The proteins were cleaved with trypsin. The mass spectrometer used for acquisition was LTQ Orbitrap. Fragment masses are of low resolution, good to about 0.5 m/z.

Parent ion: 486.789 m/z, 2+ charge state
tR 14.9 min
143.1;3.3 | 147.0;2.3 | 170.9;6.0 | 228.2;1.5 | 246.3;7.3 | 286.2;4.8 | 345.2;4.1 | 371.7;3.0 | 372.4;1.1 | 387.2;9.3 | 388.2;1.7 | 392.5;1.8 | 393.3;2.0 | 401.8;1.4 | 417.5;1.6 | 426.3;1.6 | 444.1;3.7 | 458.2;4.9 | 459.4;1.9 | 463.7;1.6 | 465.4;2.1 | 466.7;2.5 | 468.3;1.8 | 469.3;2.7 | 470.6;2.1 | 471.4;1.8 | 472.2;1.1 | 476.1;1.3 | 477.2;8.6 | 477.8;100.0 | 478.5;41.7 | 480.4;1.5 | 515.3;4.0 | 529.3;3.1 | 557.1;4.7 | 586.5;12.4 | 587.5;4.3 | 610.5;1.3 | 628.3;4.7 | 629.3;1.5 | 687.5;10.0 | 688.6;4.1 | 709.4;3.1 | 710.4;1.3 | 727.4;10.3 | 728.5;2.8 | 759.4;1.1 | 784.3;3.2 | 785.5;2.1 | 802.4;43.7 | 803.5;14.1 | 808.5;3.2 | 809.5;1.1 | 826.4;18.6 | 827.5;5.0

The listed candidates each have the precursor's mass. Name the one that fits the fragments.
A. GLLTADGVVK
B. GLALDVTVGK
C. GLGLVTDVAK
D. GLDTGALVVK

Answer: D
b and y ions matched to peaks: 10 for A, 7 for B, 7 for C and 17 for D.

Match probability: 99%
Annotated peaks:
ion	m/z
a2	143.1
y1	147.0
b2	170.9
y2	246.3
b3	286.2
y3	345.2
b4	387.2
b4+i	388.2
b5	444.1
prec-H2O²⁺	477.8
b6	515.3
y5	529.3
y6	586.5
y6+i	587.5
b7	628.3
b7+i	629.3
y7	687.5
y7+i	688.6
b8-H2O	709.4
b8-H2O+i	710.4
b8	727.4
b8+i	728.5
y8	802.4
y8+i	803.5
b9-H2O	808.5
b9-H2O+i	809.5
b9	826.4
b9+i	827.5